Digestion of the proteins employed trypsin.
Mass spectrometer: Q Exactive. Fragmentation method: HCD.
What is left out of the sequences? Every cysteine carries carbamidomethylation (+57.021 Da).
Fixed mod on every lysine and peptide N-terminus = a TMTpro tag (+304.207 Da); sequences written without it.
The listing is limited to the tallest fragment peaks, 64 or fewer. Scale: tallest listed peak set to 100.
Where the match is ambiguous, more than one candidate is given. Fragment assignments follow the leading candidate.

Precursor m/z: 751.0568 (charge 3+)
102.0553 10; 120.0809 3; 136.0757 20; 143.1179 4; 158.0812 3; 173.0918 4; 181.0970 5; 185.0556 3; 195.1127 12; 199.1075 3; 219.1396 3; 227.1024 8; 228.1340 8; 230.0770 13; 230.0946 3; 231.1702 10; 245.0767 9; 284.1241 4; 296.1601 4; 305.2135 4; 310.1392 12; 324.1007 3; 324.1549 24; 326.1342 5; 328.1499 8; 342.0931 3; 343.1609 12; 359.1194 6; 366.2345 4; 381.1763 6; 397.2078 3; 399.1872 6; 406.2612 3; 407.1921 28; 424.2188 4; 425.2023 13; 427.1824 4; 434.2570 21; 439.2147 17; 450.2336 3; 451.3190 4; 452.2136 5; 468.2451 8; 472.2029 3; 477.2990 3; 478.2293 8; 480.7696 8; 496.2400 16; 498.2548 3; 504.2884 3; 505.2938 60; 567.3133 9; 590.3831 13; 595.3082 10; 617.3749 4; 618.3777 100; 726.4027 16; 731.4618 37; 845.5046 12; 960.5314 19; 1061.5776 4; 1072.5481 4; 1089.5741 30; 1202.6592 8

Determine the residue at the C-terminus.
Leucine or isoleucine, L/I.

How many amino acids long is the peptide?
The peptide is 17 residues long.

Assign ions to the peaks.
* 231.17 = y2
* 726.40 = y7
* 434.26 = b1
* 505.29 = b2
* 618.38 = b3
* 731.46 = b4
* 845.50 = b5
* 960.53 = b6
* 1089.57 = b7
* 1202.66 = b8
* 1072.55 = b7-NH3
* 406.26 = a1
* 477.30 = a2
* 590.38 = a3
* 1061.58 = a7
* 173.09 = internal TA
* 195.11 = internal PP
* 199.11 = internal PE-CO
* 227.10 = internal PE
* 228.13 = internal LN
* 230.08 = internal ND
* 245.08 = internal DE
* 310.14 = internal PET-H2O
* 324.10 = internal YC
* 324.15 = internal PPE
* 328.15 = internal PET
* 343.16 = internal LND
* 359.12 = internal NDE
* 399.19 = internal PETA
* 425.20 = internal PPET
* 472.20 = internal LNDE
* 496.24 = internal PPETA
* 498.25 = internal PETAV
* 595.31 = internal PPETAV
* 102.06 = imm E
* 136.08 = imm Y
* 305.21 = tag ion

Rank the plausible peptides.
EAILNDEIYCPPETAVL, 0.99

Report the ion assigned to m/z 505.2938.
That's b2 at m/z 505.2938, in other words the first 2 residues (EA), charge 1+.